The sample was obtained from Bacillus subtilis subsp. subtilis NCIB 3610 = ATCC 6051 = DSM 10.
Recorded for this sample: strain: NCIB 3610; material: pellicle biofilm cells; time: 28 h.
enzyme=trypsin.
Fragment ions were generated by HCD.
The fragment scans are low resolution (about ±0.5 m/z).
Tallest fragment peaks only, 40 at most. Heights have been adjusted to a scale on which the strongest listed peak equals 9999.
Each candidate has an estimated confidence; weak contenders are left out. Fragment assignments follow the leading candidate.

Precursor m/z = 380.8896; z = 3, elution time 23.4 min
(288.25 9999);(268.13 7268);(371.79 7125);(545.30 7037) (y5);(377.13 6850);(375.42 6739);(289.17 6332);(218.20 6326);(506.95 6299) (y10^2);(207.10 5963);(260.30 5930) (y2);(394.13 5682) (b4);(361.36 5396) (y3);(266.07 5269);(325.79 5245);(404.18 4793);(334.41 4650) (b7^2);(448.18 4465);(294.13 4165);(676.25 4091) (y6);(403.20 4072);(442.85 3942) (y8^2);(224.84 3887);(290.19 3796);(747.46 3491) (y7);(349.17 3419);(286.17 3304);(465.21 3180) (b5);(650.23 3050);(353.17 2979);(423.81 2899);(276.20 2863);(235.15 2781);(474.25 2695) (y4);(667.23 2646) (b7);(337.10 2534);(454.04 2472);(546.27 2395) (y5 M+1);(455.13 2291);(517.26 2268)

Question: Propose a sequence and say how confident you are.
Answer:
1. KAGHAMALTIK (99%)

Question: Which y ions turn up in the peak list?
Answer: y2, y3, y4, y5, y6, y7, y8 and y10.

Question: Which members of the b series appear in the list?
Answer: b4, b5 and b7.